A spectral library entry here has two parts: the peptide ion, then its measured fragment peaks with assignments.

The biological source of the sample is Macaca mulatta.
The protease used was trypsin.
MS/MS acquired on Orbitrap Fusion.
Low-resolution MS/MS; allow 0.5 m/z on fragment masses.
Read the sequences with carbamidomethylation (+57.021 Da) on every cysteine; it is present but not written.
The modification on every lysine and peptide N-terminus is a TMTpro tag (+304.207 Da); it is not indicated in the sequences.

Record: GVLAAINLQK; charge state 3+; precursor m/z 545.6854
290.20	3	y2²⁺
323.26	2	?
346.72	6	y3²⁺
347.19	2	?
356.21	2	?
358.73	6	b5²⁺
403.73	7	y4²⁺
414.64	2	?
415.24	19	b6²⁺
415.75	10	?
450.35	3	?
451.28	44	y1
451.75	4	?
452.24	11	?
460.22	2	y5²⁺
471.70	3	?
472.27	22	b7²⁺
472.77	11	?
473.26	3	?
508.27	3	?
514.82	2	?
527.31	3	?
528.30	10	?
528.81	100	b8²⁺
529.30	50	?
529.80	7	?
532.63	4	?
533.84	8	?
534.30	7	?
534.64	5	?
535.08	2	?
535.55	3	?
539.85	34	precursor-H2O³⁺
540.31	15	?
540.69	2	?
561.36	2	?
562.31	3	y2-NH3
574.37	2	b3
578.31	3	?
579.35	66	y2
580.39	15	y2 isotope
581.23	2	?
584.32	6	?
584.84	4	?
589.64	2	?
592.33	2	?
592.84	12	b9²⁺
593.35	8	?
624.99	2	?
635.73	2	?
645.40	5	b4
646.50	2	b4 isotope
666.84	2	?
692.39	6	y3
693.41	2	y3 isotope
716.43	18	b5
717.47	5	b5 isotope
789.50	2	?
806.48	6	y4
829.48	13	b6
830.52	4	b6 isotope
943.53	7	b7
944.44	3	b7 isotope
1056.58	3	b8
Confidence: high

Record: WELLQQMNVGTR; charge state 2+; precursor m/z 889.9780
451.27	18	?
463.38	15	a1
491.27	34	b1
522.31	45	?
546.31	15	y5
620.25	44	b2
621.33	25	?
677.32	26	y6
713.35	18	?
733.38	47	b3
735.40	27	?
790.44	11	?
805.40	24	y7
806.36	16	?
840.39	22	?
846.52	36	b4
847.41	29	?
858.12	10	?
868.09	11	?
868.99	16	?
873.37	11	?
878.49	13	?
881.38	23	?
881.94	20	?
908.95	11	?
917.84	15	?
919.30	16	?
922.98	11	?
933.42	29	y8
934.46	27	?
974.53	36	b5
975.53	16	b5 isotope
978.52	22	?
979.04	11	?
987.24	11	?
989.62	11	?
990.47	13	?
1046.51	45	y9
1047.49	29	y9 isotope
1073.99	39	?
1074.53	55	?
1075.11	48	?
1102.60	21	b6
1109.60	10	?
1110.04	20	?
1159.56	49	y10
1160.58	37	y10 isotope
1233.67	11	b7
1288.65	54	y11
1289.63	40	y11 isotope
1347.65	12	b8
1446.75	17	b9
1550.67	12	?
1605.74	11	?
1616.81	11	?
1617.77	49	?
1618.80	71	?
1619.79	43	?
1620.68	16	?
1621.75	23	?
1622.79	74	?
1623.81	100	?
1624.82	78	?
1625.89	39	?
Confidence: high